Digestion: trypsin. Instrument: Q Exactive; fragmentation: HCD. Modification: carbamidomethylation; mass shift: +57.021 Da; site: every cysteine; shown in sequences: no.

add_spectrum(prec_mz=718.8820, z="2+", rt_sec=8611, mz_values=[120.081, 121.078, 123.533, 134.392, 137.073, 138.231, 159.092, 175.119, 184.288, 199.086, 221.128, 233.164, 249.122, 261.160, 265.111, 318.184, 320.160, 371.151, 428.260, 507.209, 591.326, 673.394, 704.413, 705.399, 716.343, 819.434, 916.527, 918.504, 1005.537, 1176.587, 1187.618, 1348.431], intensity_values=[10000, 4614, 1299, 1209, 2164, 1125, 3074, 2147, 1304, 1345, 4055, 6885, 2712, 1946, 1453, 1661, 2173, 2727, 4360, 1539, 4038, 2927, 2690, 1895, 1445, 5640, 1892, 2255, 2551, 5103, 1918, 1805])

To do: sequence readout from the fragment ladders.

A precursor at m/z 718.8820 with charge 2+ means a neutral mass of 1435.749 Da.

y series, read from the C-terminus, starting from water plus a proton (19.018):
y1 175.119: +156.101 = R
y? 428.260: +253.141 = a gap consistent with P + R
y? 591.326: +163.066 = Y
y? 704.413: +113.087 = L/I
y? 819.434: +115.021 = D
y? 918.504: +99.070 = V
y? 1005.537: +87.033 = S
y? 1176.587: +171.050 = a gap consistent with G + N
Remaining mass between the last y ion and MH+: 260.17 = a gap consistent with F + L/I

b ions: N-terminus first, starting mass one proton (1.007):
b2 261.160: +260.153 = a gap consistent with F + L/I
b3 318.184: +57.024 = G

Between the cleavages of b 318.184 and y 1005.537, by the precursor mass: 114.04 = N

These steps get as far as (260.153 Da)GNSVDLY(253.141 Da)R, leaving the gaps open. Any L could be I.

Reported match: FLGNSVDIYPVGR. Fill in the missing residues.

260.153 Da is FL, whose residues add up to 260.152.
253.141 Da is PVG, whose residues add up to 253.143.
The peptide's calculated mass is 1435.746 Da.

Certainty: confident, 99%
Fragment assignments:
120.081  imm(F)
233.164  a2
819.434  y7
1176.587  y11
428.260  y4
591.326  y5
704.413  y6
1005.537  y9
918.504  y8
175.119  y1
261.160  b2
1187.618  b11-H2O
318.184  b3